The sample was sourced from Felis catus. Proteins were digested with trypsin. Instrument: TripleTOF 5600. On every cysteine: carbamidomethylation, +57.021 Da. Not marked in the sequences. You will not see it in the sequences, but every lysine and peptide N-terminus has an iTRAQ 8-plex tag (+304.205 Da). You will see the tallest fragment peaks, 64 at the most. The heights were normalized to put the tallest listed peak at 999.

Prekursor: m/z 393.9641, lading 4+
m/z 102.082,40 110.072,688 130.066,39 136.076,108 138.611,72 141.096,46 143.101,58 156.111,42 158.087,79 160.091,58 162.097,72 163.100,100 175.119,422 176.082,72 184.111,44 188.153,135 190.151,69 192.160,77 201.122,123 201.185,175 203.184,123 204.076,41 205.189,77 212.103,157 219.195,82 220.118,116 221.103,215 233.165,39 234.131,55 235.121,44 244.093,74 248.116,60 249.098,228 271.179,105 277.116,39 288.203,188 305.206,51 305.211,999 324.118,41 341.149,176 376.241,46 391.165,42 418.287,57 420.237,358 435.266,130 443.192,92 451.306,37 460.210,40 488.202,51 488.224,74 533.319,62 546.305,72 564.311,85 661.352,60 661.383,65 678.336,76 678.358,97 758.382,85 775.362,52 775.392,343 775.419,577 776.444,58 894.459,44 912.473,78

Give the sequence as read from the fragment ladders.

The precursor ion at m/z 393.9641 carries charge 4+, so its neutral mass is 1571.827 Da.

y series (read from the C-terminus; start 19.018, water plus a proton):
y1 175.119: +156.101 = R
y2 288.203: +113.084 = L/I
y3 435.266: +147.063 = F
y4 564.311: +129.045 = E
y5 678.358: +114.047 = N
y6 775.419: +97.061 = P
y7 912.473: +137.054 = H
Taking the last y ion from MH+ leaves 660.36 = a gap, not read here

b-ion series, N-terminus onward, starting at 1.007 (a proton):
b1 420.237: +419.230 = D with the terminal +304.21
b2 533.319: +113.082 = L/I
b3 661.383: +128.064 = Q

For the matched peptide, DLQHPNEFIR, the calculated mass is 1571.836 Da. The masses do not tell L from I, so that choice is not read from the ladders.

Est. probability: 99%
Annotated peaks: 305.211 [tag ion]; 110.072 [immonium H]; 775.419 [y6]; 175.119 [y1]; 420.237 [b1]; 288.203 [y2]; 435.266 [y3]; 271.179 [y2-NH3]; 678.358 [y5]; 564.311 [y4]; 758.382 [y6-NH3]; 912.473 [y7]; 546.305 [y4-H2O]; 661.383 [b3]; 533.319 [b2]; 894.459 [y7-H2O]